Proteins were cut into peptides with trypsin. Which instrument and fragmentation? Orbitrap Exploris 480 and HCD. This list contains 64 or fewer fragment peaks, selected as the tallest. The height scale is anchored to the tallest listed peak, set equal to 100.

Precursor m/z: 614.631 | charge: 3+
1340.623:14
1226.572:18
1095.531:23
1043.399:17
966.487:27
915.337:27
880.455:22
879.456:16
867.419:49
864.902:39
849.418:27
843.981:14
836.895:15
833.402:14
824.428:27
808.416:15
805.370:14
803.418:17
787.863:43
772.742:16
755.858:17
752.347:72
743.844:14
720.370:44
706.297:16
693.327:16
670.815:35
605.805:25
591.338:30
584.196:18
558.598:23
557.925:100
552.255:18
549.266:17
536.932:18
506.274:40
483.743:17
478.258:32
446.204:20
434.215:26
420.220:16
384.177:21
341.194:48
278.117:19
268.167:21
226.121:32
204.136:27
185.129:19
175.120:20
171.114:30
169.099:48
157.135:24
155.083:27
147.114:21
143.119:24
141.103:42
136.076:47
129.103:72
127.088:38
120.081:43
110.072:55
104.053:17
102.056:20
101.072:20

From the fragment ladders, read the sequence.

Precursor (3+) at m/z 614.631: neutral mass 1840.871 Da.

y series, read from the C-terminus, starting from water plus a proton (19.018):
y1 147.114: +128.096 = K
y2 204.136: +57.022 = G
y3 341.194: +137.058 = H
y4 478.258: +137.064 = H
y5 591.338: +113.080 = L/I
y7 867.419: +276.081 = possibly E + M(+15.99) (order not shown)
y8 966.487: +99.068 = V
y9 1095.531: +129.044 = E
y10 1226.572: +131.041 = M
y11 1340.623: +114.051 = N
The gap from the last y ion to the whole peptide (MH+) is 501.26, which corresponds to an open gap

b series from the N-terminal end, starting value H+ (1.007):
b2 171.114: +170.107 = possibly A + V, or G + L/I (order not shown)
b3 268.167: +97.053 = P

From b 268.167, y 1340.623 and the neutral mass: 234.10 = possibly A + Y, or F + S, or H + P (order not shown)

Result: [170.107 Da]P[234.10 Da]NMEV[276.081 Da]LHHGK, incomplete where a mass is shown. L = Leu or Ile.

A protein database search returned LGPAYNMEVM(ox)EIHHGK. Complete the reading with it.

170.107: LG, 170.106 by calculation
234.10: AY, 234.100 by calculation
276.081: M(ox)E, 276.078 by calculation
Total: 1840.860 Da calculated, 1840.871 Da from the precursor.

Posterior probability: 99%
What each peak is: 147.114 (y1), 204.136 (y2), 341.194 (y3), 478.258 (y4), 591.338 (y5), 867.419 (y7), 434.215 (y7 2+), 966.487 (y8), 483.743 (y8 2+), 1095.531 (y9), 1226.572 (y10), 1340.623 (y11), 670.815 (y11 2+), 752.347 (y12 2+), 787.863 (y13 2+), 557.925 (y14 3+), 864.902 (y15 2+), 171.114 (b2), 268.167 (b3), 129.103 (y1-H2O), 803.418 (y7-CH4SO), 849.418 (y7-H2O), 755.858 (y13-CH4SO 2+), 143.119 (a2), 127.088 (internal-GP-CO), 141.103 (internal-PA-CO), 155.083 (internal-GP), 169.099 (internal-PA), 226.121 (internal-GPA), 278.117 (internal-YN), 446.204 (internal-PAYN), 102.056 (imm. E), 104.053 (imm. M), 110.072 (imm. H), 136.076 (imm. Y)